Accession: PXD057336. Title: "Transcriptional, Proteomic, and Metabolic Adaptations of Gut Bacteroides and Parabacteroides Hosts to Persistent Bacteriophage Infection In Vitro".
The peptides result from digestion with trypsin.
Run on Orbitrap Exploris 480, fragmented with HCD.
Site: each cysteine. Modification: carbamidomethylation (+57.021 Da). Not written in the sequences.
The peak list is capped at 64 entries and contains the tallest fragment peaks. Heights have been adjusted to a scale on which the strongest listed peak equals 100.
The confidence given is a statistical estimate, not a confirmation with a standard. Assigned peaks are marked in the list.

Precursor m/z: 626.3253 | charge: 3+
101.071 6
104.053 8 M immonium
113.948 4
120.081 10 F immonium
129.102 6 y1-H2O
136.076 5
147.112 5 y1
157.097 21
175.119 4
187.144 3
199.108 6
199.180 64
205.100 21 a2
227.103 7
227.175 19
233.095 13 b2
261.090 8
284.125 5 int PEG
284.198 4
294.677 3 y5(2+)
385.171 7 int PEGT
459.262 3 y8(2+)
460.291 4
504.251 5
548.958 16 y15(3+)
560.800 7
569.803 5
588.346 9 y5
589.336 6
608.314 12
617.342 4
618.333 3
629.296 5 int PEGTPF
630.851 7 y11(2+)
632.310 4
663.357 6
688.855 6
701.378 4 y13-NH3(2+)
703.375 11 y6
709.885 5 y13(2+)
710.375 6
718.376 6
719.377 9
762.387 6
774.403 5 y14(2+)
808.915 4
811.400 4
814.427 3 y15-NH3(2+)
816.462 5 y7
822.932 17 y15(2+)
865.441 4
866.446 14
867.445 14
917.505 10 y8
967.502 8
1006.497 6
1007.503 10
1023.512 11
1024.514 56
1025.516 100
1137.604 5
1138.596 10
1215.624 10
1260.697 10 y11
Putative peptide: TMPEGTPFVTLDGVERK
How sure: very likely, 90%
Mods: none
Chemical formula: C82H133N21O27S
Matched intensity: 27%
Measured neutral mass: 1875.954 Da
Residues the ladder does not order: T1-M2, G5-T6, P7-V9, G13-R16
Likely interfering peptide: IIGTFEEITAR/2 at m/z 625.34, with 175.119 [y1], 227.175 [b2], 284.198 [b3], 460.291 [y4], 718.376 [y6], 865.441 [y7], 1023.512 [y9]